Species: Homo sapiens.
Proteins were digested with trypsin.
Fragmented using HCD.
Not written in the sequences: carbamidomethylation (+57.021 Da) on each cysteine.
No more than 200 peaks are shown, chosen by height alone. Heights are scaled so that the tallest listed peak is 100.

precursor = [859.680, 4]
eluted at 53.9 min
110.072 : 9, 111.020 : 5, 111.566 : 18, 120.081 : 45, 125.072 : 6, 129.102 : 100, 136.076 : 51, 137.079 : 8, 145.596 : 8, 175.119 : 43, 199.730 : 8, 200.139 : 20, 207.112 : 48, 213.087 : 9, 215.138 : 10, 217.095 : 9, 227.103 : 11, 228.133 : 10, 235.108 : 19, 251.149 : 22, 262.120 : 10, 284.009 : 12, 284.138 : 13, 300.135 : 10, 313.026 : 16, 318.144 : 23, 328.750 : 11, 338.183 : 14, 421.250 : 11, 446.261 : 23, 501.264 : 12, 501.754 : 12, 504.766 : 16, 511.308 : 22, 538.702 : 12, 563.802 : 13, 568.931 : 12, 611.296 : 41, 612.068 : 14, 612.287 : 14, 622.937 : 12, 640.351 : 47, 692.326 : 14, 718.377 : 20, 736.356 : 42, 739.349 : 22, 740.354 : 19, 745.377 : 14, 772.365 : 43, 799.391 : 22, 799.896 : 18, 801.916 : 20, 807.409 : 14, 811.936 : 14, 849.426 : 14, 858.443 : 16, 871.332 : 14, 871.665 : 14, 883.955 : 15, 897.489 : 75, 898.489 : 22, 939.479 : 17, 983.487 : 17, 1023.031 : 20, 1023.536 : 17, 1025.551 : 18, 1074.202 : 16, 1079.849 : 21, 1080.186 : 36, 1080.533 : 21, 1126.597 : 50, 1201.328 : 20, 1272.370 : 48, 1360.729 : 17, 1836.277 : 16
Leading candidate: AKAYAANSHQGQMLAQYIESFTQGSIEAHKR [90%]
Molecular formula: C149H231N45O47S; Matched intensity: 32%; Bond coverage: 10 of 30; Residues the ladder does not order: A1-K2, A3-L14, A15-Y17, E19-F21, G24-I26, A28-K30
Fragment matches: 897.489 (y8) | 136.076 (imm. Y) | 1126.597 (y10) | 640.351 (y5) | 120.081 (imm. F) | 175.119 (y1) | 736.356 (b14^2) | 511.308 (y4) | 898.489 (y8 13C) | 200.139 (b2) | 801.916 (y14^2) | 1025.551 (y9) | 504.766 (y9-NH3^2) | 745.377 (y13^2) | 563.802 (y10^2) | 110.072 (imm. H) | 137.079 (imm. Y 13C)